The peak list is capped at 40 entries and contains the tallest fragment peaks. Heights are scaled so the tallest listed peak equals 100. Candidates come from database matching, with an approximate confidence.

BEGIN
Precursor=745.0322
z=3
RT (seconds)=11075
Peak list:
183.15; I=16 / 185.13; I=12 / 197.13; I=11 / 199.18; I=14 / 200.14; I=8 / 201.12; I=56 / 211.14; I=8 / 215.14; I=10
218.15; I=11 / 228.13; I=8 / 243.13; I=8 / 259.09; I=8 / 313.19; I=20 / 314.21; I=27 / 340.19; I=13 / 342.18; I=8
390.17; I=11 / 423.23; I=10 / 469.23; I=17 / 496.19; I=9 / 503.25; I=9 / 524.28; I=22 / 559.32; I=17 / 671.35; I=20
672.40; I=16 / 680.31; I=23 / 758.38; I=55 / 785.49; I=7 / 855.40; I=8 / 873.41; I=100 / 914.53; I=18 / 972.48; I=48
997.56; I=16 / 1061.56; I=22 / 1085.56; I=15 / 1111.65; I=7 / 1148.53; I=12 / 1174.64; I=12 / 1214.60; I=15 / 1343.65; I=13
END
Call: ALQYGM[+15.9949]PLEELVDSFTFTR
Est. probability: 99%
Formula: C101H153N23O32S | Calculated monoisotopic mass: 2232.0773 Da | Backbone bonds with an ion: 12 of 18 | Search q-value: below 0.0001 | Protein: Vitamin B12-dependent ribonucleotide reductase (CT0578, Q8KEV4) | Location: 979-997
Annotated peaks: 183.15 internal-PL-CO, 185.13 b2, 211.14 internal-PL, 215.14 internal-LE-CO, 243.13 internal-LE, 259.09 internal-EE, 313.19 b3, 340.19 internal-PLE, 423.23 y3, 469.23 internal-PLEE, 496.19 internal-QYGM[+15.9949], 524.28 y4, 671.35 y5, 680.31 b6, 758.38 y6, 855.40 y7-H2O, 873.41 y7, 972.48 y8, 1085.56 y9, 1148.53 b10, 1214.60 y10, 1343.65 y11
Further peaks fit a co-eluting peptide: TVLIM[+15.9949]ELINNIAK, 2+, precursor 744.43. Ions: 201.12 b2, 218.15 y2, 314.21 b3, 559.32 y5, 672.40 y6, 785.49 y7, 914.53 y8, 1061.56 y9, 1174.64 y10

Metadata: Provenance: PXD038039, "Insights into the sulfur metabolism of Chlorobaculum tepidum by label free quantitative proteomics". This sample is of Chlorobaculum tepidum TLS origin. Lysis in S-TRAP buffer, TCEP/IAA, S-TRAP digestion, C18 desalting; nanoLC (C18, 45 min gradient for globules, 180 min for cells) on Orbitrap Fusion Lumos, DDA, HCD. Sample details: material: whole cell lysate; time: 20 hours post incubation. Protease for the digest: trypsin. Fragmentation method: HCD.